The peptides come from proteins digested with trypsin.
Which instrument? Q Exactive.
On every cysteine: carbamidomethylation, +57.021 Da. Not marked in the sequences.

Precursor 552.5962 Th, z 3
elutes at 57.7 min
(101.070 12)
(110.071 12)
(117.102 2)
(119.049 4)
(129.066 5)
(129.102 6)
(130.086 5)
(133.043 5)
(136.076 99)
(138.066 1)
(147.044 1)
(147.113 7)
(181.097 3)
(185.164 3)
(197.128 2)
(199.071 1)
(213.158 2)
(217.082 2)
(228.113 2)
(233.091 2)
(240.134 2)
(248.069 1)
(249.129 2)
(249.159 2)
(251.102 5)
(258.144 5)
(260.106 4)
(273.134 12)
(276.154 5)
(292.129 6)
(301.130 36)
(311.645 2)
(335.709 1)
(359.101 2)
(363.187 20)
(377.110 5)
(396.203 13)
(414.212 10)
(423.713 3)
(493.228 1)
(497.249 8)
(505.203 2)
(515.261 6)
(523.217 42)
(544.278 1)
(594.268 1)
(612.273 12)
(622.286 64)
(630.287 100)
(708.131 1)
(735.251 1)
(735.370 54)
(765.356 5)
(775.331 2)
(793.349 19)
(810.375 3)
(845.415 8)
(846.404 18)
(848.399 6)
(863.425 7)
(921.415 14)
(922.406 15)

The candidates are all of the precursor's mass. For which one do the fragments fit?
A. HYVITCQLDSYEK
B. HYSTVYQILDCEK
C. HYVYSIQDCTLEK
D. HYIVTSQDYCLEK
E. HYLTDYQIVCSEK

Candidate E: HYLTDYQIVCSEK.

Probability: 0.99
Peak labels: 147.113 (y1) | 276.154 (y2) | 363.187 (y3) | 523.217 (y4) | 622.286 (y5) | 311.645 (y5 2+) | 735.370 (y6) | 863.425 (y7) | 301.130 (b2) | 414.212 (b3) | 515.261 (b4) | 630.287 (b5) | 793.349 (b6) | 921.415 (b7) | 129.102 (y1-H2O) | 130.086 (y1-NH3) | 258.144 (y2-H2O) | 505.203 (y4-H2O) | 845.415 (y7-H2O) | 846.404 (y7-NH3) | 396.203 (b3-H2O) | 497.249 (b4-H2O) | 249.129 (b4-H2O 2+) | 612.273 (b5-H2O) | 775.331 (b6-H2O) | 273.134 (a2) | 765.356 (a6) | 185.164 (internal-IV-CO) | 199.071 (internal-TD-H2O) | 213.158 (internal-IV) | 217.082 (internal-TD) | 248.069 (internal-CS) | 260.106 (internal-VC) | 292.129 (internal-YQ) | 359.101 (internal-CSE-H2O) | 377.110 (internal-CSE) | 493.228 (internal-YLTD) | 101.070 (Q immonium) | 110.071 (H immonium) | 133.043 (C(cam) immonium) | 136.076 (Y immonium)